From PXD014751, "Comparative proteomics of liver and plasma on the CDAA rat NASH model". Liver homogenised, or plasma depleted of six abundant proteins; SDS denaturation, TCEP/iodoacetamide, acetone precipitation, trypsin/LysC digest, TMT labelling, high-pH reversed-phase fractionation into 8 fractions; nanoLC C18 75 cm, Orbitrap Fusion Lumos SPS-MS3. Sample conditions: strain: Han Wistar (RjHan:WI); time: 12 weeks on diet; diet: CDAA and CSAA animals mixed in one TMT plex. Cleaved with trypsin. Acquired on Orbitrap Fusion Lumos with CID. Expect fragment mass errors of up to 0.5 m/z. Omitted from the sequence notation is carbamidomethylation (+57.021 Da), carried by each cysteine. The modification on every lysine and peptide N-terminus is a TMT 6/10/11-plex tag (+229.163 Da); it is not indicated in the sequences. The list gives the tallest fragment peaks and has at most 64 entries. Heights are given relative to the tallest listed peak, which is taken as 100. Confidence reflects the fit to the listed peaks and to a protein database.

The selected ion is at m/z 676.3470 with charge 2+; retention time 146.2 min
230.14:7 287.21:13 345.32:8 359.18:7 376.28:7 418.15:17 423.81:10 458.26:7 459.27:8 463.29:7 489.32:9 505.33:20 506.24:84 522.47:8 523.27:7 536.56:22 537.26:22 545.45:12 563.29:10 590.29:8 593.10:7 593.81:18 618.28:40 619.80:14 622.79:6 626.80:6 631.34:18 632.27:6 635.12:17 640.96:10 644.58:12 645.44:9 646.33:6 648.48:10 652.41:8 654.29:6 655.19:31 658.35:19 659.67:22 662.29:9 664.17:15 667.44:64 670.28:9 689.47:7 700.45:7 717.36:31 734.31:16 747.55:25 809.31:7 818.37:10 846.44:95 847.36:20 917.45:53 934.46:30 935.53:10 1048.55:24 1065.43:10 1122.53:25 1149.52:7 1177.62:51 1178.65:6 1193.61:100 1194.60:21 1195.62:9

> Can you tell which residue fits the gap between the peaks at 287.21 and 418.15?
The spacing comes out at 130.94. That corresponds to methionine (M), residue mass 131.04.

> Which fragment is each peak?
b1: 287.21
b2: 418.15
b3: 505.33
y4: 506.24
a4: 590.29
b4: 618.28
y5: 635.12
precursor-H2O++: 667.44
a5: 689.47
b5: 717.36
y6: 734.31
b6: 846.44
y7: 847.36
b7: 917.45
y8: 934.46
y8 13C: 935.53
b8: 1048.55
y9: 1065.43
a9: 1149.52
b9: 1177.62
b9 13C: 1178.65

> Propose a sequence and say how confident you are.
GMSIVEAMER (confidence 0.99)

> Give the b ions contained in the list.
b1, b2, b3, b4, b5, b6, b7, b8 and b9.

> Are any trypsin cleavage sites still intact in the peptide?
None were missed.

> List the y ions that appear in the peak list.
y4, y5, y6, y7, y8 and y9.